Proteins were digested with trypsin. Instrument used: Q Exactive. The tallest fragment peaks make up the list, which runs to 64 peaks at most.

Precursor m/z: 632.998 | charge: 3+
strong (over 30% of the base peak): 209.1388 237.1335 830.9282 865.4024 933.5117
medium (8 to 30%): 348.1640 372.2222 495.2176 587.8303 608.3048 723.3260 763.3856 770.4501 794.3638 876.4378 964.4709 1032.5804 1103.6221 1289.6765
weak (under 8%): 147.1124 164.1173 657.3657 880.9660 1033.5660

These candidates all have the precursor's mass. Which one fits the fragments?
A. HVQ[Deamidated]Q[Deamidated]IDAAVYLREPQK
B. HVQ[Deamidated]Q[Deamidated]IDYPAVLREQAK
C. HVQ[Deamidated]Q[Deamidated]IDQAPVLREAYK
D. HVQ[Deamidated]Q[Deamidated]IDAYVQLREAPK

The peptide is HVQ[Deamidated]Q[Deamidated]IDAAVYLREPQK (A). Match counts for b and y ions: 18 for A, 8 for B, 8 for C and 10 for D.

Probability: 0.99
Peaks accounted for:
147.1124,y1
209.1388,a2
237.1335,b2
348.1640,b3-H2O
372.2222,y3
495.2176,b4
587.8303,y10^2
608.3048,b5
657.3657,y5
723.3260,b6
763.3856,b13^2
770.4501,y6
794.3638,b7
830.9282,y14^2
865.4024,b8
933.5117,y7
964.4709,b9
1032.5804,y8
1103.6221,y9
1289.6765,y11